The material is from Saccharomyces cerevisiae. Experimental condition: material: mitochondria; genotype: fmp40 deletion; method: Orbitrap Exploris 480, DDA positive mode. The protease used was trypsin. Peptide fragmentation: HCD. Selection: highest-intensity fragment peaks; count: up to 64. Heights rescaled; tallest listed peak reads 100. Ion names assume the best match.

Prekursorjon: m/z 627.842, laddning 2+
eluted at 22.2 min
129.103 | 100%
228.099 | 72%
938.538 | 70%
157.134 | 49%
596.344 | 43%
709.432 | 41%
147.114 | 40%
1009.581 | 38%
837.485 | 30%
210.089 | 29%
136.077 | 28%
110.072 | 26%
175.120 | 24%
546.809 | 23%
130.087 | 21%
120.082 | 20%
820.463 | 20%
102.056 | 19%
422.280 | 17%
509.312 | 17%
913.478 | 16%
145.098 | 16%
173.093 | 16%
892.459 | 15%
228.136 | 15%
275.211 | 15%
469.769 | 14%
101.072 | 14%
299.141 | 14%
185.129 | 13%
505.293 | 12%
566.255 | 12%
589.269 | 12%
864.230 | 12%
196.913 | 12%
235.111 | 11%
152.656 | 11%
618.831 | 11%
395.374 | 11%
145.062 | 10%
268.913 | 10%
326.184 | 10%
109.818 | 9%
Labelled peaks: 147.114: y1, 275.211: y2, 422.280: y3, 509.312: y4, 596.344: y5, 709.432: y6, 837.485: y7, 938.538: y8, 469.769: y8²⁺, 1009.581: y9, 505.293: y9²⁺, 145.062: b2, 129.103: y1-H2O, 130.087: y1-NH3, 820.463: y7-NH3, 546.809: y10-H2O²⁺, 228.099: b3-H2O, 299.141: b4-H2O, 618.831: precursor-H2O²⁺, 145.098: TA-CO internal, 173.093: TA internal, 235.111: SF internal, 101.072: Imm-Q, 120.082: Imm-F
Rank 1: GSTATQLSSFKK, 0.99
Modified residues: none
Calculated monoisotopic mass: 1253.6616 Da
Share of listed intensity explained: 67%
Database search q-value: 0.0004
Organism: Saccharomyces cerevisiae
Measured neutral mass: 1253.669 Da
Order taken from the database: G1-S2